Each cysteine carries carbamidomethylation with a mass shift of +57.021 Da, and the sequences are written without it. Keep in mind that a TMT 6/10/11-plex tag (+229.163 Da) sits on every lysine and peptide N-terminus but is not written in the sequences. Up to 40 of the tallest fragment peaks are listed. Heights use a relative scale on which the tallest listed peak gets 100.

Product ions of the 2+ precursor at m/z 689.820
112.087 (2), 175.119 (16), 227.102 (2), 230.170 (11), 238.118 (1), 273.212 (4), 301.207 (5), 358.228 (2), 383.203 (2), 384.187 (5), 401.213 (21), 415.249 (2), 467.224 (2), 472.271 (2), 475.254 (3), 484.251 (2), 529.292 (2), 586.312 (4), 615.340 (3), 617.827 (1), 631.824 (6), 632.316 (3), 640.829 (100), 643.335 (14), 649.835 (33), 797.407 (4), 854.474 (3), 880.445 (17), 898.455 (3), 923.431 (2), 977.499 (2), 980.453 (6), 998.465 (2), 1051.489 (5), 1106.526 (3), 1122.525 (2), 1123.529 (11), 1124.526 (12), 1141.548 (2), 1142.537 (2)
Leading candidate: AGGGGGGPGT[+79.9663]PER 99%
Modified residues: phosphorylation on T10
Elemental formula: C50[13C]4H89N17[15N]O22P
Matched intensity: 71%
Bonds covered: 10 of 12
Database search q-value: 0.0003
Protein's organism: Chlamydomonas reinhardtii
Precursor neutral mass: 1377.625 Da
Peak identities: {"112.087": "immonium R-NH3", "175.119": "y1", "227.102": "internal-PE", "230.170": "cleaved tag", "273.212": "a1", "301.207": "b1", "358.228": "b2", "383.203": "y3-H2O", "384.187": "y3-NH3", "401.213": "y3", "415.249": "b3", "472.271": "b4", "484.251": "y4-H3PO4", "529.292": "b5", "586.312": "b6", "615.340": "a7", "640.829": "prec-H3PO4 2+", "643.335": "b7", "797.407": "b9", "880.445": "b10-H3PO4", "923.431": "y11-H3PO4", "977.499": "b11-H3PO4", "980.453": "y12-H3PO4"}

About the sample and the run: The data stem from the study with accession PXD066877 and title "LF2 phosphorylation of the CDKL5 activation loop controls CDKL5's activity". The material is from Chlamydomonas reinhardtii. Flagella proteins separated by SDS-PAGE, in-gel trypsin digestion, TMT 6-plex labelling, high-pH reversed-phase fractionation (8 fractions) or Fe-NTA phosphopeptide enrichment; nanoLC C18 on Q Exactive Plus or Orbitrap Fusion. Recorded for this sample: method: TMT 6-plex, Q Exactive Plus. Protein cleavage by trypsin. How were the ions fragmented? By HCD.